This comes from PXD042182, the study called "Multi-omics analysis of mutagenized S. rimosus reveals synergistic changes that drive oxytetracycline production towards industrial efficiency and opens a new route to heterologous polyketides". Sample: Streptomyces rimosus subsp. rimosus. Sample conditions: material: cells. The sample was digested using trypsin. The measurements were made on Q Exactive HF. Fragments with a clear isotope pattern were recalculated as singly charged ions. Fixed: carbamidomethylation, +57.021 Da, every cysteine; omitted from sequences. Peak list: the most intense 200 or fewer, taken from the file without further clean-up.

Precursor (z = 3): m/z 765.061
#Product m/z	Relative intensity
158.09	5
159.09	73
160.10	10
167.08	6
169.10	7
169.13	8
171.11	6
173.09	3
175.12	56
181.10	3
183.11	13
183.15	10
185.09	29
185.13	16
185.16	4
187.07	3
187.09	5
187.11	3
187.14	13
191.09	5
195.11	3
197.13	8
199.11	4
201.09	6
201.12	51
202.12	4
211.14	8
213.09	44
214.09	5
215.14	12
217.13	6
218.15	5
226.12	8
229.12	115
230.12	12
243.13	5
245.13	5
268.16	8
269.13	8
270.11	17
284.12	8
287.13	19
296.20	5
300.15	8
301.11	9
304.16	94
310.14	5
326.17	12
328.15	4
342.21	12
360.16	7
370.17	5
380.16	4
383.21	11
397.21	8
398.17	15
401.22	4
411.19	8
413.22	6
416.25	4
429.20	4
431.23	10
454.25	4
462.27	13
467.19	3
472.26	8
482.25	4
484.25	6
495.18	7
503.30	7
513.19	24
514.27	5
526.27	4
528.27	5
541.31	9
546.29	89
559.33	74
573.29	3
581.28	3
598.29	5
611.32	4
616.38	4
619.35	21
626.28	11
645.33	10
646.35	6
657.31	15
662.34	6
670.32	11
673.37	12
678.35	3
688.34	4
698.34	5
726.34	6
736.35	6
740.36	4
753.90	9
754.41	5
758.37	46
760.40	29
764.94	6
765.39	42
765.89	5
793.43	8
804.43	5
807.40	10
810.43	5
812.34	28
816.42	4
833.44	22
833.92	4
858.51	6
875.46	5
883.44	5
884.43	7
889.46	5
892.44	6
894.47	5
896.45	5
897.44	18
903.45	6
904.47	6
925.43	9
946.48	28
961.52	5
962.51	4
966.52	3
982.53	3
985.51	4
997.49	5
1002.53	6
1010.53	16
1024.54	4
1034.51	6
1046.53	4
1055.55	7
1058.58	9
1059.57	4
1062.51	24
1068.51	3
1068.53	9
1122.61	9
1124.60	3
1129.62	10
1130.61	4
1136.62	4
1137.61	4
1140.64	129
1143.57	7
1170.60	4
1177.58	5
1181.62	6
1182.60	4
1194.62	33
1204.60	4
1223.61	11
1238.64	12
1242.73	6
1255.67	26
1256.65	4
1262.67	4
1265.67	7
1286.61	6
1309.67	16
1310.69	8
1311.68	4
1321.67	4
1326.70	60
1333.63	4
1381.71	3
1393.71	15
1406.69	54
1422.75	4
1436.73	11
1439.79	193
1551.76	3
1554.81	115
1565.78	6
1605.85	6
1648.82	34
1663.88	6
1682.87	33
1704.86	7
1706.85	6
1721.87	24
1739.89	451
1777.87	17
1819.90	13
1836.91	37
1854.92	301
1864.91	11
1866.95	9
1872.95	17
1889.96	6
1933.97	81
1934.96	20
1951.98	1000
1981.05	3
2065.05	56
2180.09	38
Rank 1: IDIPDGQDLADIIRPDLEER 99%
Modifications: none | Molecular formula: C98H161N27O36 | Calculated mass: 2292.1598 Da | Explained intensity: 72% | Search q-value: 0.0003 | Taxon: Streptomyces rimosus | Neutral mass: 2292.161 Da
Explained peaks:
y1	175.12
y2	304.16
y4	546.29
y6	758.37
y9	1140.64
y10	1255.67
y11	1326.70
y12	1439.79
y13	1554.81
y14	1682.87
y15	1739.89
y16	1854.92
y17	1951.98
y18	2065.05
y19	2180.09
b2	229.12
b3	342.21
y1-NH3	158.09
y2-NH3	287.13
y6-H2O	740.36
y7-H2O	896.45
y7-NH3	897.44
y8-NH3	1010.53
y10-NH3	1238.64
y11-NH3	1309.67
y12-NH3	1422.75
y14-NH3++	833.44
y15-H2O	1721.87
y16-H2O	1836.91
y17-H2O	1933.97
a2	201.12
IP-CO internal	183.15
PD-CO internal	185.09
LA internal	185.13
AD internal	187.07
IP internal	211.14
PD internal	213.09
LE-CO internal	215.14
LE internal	243.13
DLA internal	300.15
DGQ internal	301.11
DIP internal	326.17
PDGQ internal	398.17
PDGQD internal	513.19
PDGQDL internal	626.28
a2 iso1	202.12
PD internal iso1	214.09
b2 iso1	230.12
y17-H2O iso1	1934.96